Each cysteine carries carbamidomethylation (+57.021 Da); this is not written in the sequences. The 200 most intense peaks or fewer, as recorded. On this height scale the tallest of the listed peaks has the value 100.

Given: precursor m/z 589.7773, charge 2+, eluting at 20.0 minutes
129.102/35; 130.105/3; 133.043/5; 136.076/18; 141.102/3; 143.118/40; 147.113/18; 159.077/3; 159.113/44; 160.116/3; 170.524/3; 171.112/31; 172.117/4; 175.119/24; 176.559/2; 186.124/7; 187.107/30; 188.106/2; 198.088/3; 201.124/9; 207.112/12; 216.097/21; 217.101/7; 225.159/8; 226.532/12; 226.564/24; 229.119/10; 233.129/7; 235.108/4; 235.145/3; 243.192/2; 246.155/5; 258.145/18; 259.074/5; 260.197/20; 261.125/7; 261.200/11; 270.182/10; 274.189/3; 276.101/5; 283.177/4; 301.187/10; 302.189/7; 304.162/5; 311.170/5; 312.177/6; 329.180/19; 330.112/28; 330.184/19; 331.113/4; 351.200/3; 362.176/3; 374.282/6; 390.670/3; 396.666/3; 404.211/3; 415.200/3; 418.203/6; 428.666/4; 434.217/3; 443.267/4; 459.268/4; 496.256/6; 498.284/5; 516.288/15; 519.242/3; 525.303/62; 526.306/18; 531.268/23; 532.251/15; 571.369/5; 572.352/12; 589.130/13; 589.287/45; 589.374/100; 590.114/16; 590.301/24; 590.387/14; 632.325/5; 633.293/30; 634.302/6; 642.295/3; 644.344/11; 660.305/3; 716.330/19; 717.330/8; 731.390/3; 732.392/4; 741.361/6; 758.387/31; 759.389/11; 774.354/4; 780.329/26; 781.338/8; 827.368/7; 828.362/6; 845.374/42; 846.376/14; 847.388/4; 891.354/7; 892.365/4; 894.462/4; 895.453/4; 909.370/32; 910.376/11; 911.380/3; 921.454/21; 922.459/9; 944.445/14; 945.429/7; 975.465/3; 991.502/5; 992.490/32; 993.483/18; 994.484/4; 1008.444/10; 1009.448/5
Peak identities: 175.12 y1, 304.16 y2, 418.20 y3, 532.25 y4, 633.29 y5, 780.33 y6, 390.67 y6^2+, 909.37 y7, 1008.44 y8, 171.11 b2, 270.18 b3, 716.33 y6-CH4SO, 845.37 y7-CH4SO, 891.35 y7-H2O, 944.45 y8-CH4SO, 143.12 a2, 172.12 b2 isotope, 717.33 y6-CH4SO isotope, 781.34 y6 isotope, 846.38 y7-CH4SO isotope, 892.37 y7-H2O isotope, 910.38 y7 isotope, 911.38 y7 2nd isotope, 1009.45 y8 isotope
Possible identities:
#1 GLVEM(+15.99)TNNER | firm
Formula: C46H79N15O19S
Matched intensity: 25%
Backbone bonds with an ion: 8 of 9
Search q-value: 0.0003
Source protein: Pyruvate, phosphate dikinase (CBS1_01605, A0ABX5QQD2)
Residues: 123-132
Taxon: Fervidobacterium changbaicum
Measured neutral mass: 1177.540 Da
Stretches of unproven order: G1-L2
Likely also present: GKPYVIDQEK (2+), giving 147.11 y1, 186.12 b2, 283.18 b3, 404.21 y3, 519.24 y4, 632.33 y5, 731.39 y6, 991.50 y8

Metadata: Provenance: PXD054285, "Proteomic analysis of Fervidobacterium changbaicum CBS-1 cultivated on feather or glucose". Sample source (organism): Fervidobacterium changbaicum. Sample conditions: strain: CBS-1; genome: CP026721. Proteolytic enzyme: trypsin. MS instrument: Orbitrap Exploris 480.